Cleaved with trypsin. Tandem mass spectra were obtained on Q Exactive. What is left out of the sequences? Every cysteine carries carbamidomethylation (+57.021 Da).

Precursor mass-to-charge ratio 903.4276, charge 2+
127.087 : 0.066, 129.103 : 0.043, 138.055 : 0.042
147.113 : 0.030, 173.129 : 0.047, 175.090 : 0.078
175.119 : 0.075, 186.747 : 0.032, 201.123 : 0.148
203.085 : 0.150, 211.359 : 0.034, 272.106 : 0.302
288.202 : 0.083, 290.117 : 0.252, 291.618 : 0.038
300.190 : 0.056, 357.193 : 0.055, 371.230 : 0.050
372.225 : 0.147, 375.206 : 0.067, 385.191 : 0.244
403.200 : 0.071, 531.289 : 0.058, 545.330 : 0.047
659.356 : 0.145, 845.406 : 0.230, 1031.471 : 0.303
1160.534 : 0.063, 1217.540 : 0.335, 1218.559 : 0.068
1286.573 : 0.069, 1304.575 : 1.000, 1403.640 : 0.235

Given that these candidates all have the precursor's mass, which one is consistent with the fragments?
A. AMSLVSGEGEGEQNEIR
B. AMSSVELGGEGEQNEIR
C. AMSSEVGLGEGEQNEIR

Choice A, AMSLVSGEGEGEQNEIR.

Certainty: 0.99
Matched peaks: 173.13 internal-SL-CO | 175.09 a2 | 175.12 y1 | 201.12 internal-SL | 203.09 b2 | 272.11 b3-H2O | 288.20 y2 | 290.12 b3 | 300.19 internal-SLV | 375.21 a4 | 385.19 b4-H2O | 403.20 b4 | 531.29 y4 | 659.36 y5 | 845.41 y7 | 1031.47 y9 | 1160.53 y10 | 1217.54 y11 | 1286.57 y12-H2O | 1304.58 y12 | 1403.64 y13